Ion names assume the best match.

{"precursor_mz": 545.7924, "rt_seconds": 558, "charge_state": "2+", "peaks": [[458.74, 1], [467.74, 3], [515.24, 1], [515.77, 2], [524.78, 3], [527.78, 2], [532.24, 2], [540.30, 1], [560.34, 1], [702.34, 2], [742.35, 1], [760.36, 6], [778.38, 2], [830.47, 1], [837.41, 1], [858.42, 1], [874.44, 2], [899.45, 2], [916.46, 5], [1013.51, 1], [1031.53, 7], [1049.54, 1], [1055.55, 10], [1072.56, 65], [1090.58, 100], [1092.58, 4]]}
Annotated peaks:
  837.41 y6+
  467.74 y7++ +P
  760.36 b6+
  916.46 b7+ +R
  458.74 b7++
  742.35 b6-H2O+
  899.45 b7-NH3+
  1090.58 prec+
Peptide candidates:
- RPYDLDRR | fairly high
Formula: C46H75N17O14; Precursor mass error: +2.1 ppm; Intensity explained: 52%; Bond coverage: 4 of 7; Precursor neutral mass: 1089.570 Da; Residues whose order the peaks leave open: Y3-D6

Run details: Organisms in this study: Caenorhabditis elegans and Homo sapiens. Conditions of this sample: strain: Flp-In T-REx 293 (HEK293-derived). The sample was digested using trypsin. MS instrument: timsTOF Pro.